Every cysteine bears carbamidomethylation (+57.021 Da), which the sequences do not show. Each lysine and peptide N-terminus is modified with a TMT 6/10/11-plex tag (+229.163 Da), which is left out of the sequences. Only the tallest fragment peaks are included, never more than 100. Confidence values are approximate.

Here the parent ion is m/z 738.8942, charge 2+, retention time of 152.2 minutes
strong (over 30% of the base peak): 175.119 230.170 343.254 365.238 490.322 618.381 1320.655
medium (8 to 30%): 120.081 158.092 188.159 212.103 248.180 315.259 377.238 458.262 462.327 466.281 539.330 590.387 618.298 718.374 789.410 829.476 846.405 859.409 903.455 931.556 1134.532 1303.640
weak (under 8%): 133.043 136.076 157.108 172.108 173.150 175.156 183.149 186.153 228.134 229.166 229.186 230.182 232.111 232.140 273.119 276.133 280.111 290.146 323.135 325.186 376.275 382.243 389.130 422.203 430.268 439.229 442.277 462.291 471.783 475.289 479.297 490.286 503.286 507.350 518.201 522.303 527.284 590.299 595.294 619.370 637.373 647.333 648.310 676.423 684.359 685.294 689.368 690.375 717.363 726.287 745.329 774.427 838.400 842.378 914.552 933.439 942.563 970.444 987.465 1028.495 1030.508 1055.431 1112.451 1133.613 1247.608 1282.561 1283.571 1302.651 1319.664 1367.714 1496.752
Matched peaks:
whole tag 230.170
y1 175.119
b3 618.381
b2 490.322
b1 343.254
y7 859.409
a1 315.259
y9 1134.532
imm. F 120.081
a3 590.387
b5 829.476
a2 462.327
y1-NH3 158.092
y4-NH3 518.201
y7-NH3 842.378
y8 987.465
internal PNLN 439.229
y2-NH3 273.119
y8-NH3 970.444
y2 290.146
internal PNLNMD 685.294
internal PNL 325.186
b6 942.563
y1-H2O 157.108
y6-NH3 745.329
y5 648.310
Sequence: LFQPNLNMDR, probability 99%
Mods: only the fixed ones
Chemical formula: C62[13C]4H106N17[15N]O18S
Error: -1.3 ppm
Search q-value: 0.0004
From protein: Branched-chain-amino-acid aminotransferase, cytosolic (BCAT1, P54687)
Residues: 110-119
Species: Homo sapiens
Precursor neutral mass: 1475.774 Da
Order taken from the database: P4-N5, N7-M8

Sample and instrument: The material is from Homo sapiens. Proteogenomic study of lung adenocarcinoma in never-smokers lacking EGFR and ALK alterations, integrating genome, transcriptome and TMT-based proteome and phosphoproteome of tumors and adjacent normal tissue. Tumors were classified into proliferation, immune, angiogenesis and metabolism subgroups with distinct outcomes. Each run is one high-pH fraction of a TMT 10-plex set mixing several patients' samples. Sample details: material: lung tissue; clinical group: never-smoker lung adenocarcinoma without EGFR or ALK alteration; extract: tryptic peptides, high-pH reversed-phase fraction, global proteome; fraction: 17. Cleavage enzyme: trypsin. Data were collected with HCD fragmentation on Q Exactive.